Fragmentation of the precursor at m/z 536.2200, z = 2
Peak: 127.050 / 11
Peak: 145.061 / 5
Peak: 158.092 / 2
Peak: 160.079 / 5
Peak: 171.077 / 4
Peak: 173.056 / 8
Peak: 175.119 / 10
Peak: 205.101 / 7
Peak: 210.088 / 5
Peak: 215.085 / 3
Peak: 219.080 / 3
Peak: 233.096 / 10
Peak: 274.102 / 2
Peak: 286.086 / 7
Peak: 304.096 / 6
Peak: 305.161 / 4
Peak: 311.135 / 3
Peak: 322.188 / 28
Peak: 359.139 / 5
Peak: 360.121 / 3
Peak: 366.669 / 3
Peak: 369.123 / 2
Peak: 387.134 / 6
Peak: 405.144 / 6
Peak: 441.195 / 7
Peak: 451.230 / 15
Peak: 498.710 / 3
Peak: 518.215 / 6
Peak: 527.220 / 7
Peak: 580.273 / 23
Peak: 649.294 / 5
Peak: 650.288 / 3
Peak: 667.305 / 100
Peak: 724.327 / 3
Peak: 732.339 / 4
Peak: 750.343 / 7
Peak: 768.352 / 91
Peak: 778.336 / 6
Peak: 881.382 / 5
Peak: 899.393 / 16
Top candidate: (carb)-EMTSEEFR (99%)
Mods: carbamylation on the N-terminus; Chemical formula: C43H66N12O18S; Error: -7.9 ppm; Cleavages seen: 7 of 7; Taxon: Homo sapiens; Order not fixed by the main ion series: none
Assignments:
Peak: 127.050 / 11 ?
Peak: 145.061 / 5 a1
Peak: 158.092 / 2 y1-NH3
Peak: 160.079 / 5 ?
Peak: 171.077 / 4 ?
Peak: 173.056 / 8 b1
Peak: 175.119 / 10 y1
Peak: 205.101 / 7 int. MT-CO
Peak: 210.088 / 5 ?
Peak: 215.085 / 3 int. MT-H2O
Peak: 219.080 / 3 ?
Peak: 233.096 / 10 int. MT
Peak: 274.102 / 2 ?
Peak: 286.086 / 7 b2-H2O
Peak: 304.096 / 6 b2
Peak: 305.161 / 4 y2-NH3
Peak: 311.135 / 3 ?
Peak: 322.188 / 28 y2
Peak: 359.139 / 5 ?
Peak: 360.121 / 3 ?
Peak: 366.669 / 3 ?
Peak: 369.123 / 2 ?
Peak: 387.134 / 6 b3-H2O
Peak: 405.144 / 6 b3
Peak: 441.195 / 7 y7-H2O 2+
Peak: 451.230 / 15 y3
Peak: 498.710 / 3 ?
Peak: 518.215 / 6 ?
Peak: 527.220 / 7 p-H2O 2+
Peak: 580.273 / 23 y4
Peak: 649.294 / 5 y5-H2O
Peak: 650.288 / 3 ?
Peak: 667.305 / 100 y5
Peak: 724.327 / 3 ?
Peak: 732.339 / 4 ?
Peak: 750.343 / 7 y6-H2O
Peak: 768.352 / 91 y6
Peak: 778.336 / 6 ?
Peak: 881.382 / 5 y7-H2O
Peak: 899.393 / 16 y7

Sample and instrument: Derived from Homo sapiens. Fragmentation used: HCD.